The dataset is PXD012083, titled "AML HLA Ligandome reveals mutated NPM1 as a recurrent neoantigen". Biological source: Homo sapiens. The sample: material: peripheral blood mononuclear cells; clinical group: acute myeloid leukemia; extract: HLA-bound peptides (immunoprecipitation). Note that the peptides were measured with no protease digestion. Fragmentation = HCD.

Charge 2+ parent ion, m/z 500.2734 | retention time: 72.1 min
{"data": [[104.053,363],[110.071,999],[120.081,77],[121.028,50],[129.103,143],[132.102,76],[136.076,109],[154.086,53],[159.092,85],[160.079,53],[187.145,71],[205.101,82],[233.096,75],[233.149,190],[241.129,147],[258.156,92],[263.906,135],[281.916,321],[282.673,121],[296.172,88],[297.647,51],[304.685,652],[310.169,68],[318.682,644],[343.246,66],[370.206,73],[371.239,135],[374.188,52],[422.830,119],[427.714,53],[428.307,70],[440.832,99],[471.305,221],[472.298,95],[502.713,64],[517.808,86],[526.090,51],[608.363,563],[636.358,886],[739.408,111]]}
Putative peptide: TRLQHMTL [good, 95%]
Modified residues: none | Elemental formula: C42H74N14O12S | Theoretical neutral mass: 998.5331 Da | Cleavages seen: 5 of 7 | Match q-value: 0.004
Peak labels: 104.053 imm(M), 110.071 imm(H), 132.102 y1, 205.101 MT-CO internal, 233.096 MT internal, 233.149 y2, 241.129 b2-NH3, 258.156 b2, 310.169 b5-NH3 2+, 318.682 b5 2+, 343.246 a3, 371.239 b3, 608.363 a5, 636.358 b5